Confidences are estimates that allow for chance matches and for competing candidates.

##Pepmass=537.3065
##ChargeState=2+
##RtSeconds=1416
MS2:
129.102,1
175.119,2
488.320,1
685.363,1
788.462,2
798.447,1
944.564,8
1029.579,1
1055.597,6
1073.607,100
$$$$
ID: ERSNVVITR
Estimated confidence: good
Mods: none; Monoisotopic mass: 1072.5989 Da; Error: -0.4 ppm; Cleavages seen: 6 of 8; Protein match: Kinectin (KTN1, Q86UP2); Protein positions: 367-375; Order taken from the database: S3-V5
Ions assigned:
175.119	y1
488.320	y4
685.363	b6
788.462	y7
798.447	b7
944.564	y8
1073.607	p

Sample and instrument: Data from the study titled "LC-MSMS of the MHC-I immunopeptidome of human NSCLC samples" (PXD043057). The analysed material came from Homo sapiens. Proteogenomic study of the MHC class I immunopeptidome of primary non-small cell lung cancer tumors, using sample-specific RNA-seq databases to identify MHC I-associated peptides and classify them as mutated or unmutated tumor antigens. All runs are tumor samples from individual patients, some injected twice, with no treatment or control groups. Conditions of this sample: material: lung tumor tissue; clinical group: non-small cell lung carcinoma; extract: MHC class I immunoprecipitation (W6/32), eluted peptides. No digest: the peptides were measured without adding a protease. MS instrument: orbitrap.